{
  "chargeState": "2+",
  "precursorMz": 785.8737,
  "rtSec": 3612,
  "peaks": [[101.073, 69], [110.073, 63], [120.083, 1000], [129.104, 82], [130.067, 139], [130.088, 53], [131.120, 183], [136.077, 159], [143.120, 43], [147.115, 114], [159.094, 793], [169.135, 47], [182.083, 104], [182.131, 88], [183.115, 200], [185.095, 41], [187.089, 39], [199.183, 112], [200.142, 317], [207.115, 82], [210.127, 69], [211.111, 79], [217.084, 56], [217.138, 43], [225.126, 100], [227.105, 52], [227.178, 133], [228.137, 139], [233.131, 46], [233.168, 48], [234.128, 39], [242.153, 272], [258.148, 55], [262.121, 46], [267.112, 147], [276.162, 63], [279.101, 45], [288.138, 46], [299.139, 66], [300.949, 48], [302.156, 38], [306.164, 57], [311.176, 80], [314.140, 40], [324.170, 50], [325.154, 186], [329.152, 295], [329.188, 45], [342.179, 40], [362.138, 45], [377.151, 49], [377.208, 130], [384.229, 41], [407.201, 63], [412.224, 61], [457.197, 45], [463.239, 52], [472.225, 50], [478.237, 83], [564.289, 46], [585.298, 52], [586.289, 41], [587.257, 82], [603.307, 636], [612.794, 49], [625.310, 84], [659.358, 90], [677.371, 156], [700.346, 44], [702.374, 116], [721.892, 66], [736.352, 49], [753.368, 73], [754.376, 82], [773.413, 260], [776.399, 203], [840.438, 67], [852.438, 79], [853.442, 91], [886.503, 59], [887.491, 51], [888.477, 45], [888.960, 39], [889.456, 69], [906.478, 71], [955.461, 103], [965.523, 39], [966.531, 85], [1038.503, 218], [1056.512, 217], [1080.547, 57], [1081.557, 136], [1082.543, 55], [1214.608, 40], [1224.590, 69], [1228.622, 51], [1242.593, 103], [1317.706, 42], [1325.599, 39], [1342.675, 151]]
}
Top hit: HEPVTIYDTWFY
Posterior probability: 99%
Molecular formula: C77H99N15O21
Calculated mass: 1569.7140 Da
Intensity explained: 35%
Observed mass: 1569.733 Da
Residues the ladder does not order: H1-E2, P3-V4
Peak assignments:
110.07  H immonium
120.08  F immonium
136.08  Y immonium
159.09  W immonium
182.08  y1
267.11  b2
329.15  y2
463.24  b4
478.24  b8++
564.29  b5
612.79  b10-H2O++
659.36  b6-H2O
677.37  b6
840.44  b7
955.46  b8
1038.50  b9-H2O
1056.51  b9
1224.59  b10-H2O
1242.59  b10
Probable co-eluting peptide: QVNFDLVQFAMEK (2+, m/z 784.90): y1 147.12, b2 228.14, b3 342.18, y3 407.20, y5 625.31, y6 753.37, y7 852.44, y8 965.52, y9 1080.55

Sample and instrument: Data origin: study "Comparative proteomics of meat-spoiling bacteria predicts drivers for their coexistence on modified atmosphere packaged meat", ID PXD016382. The digesting enzyme was trypsin. The instrument was Q Exactive HF-X, and the fragmentation method was HCD.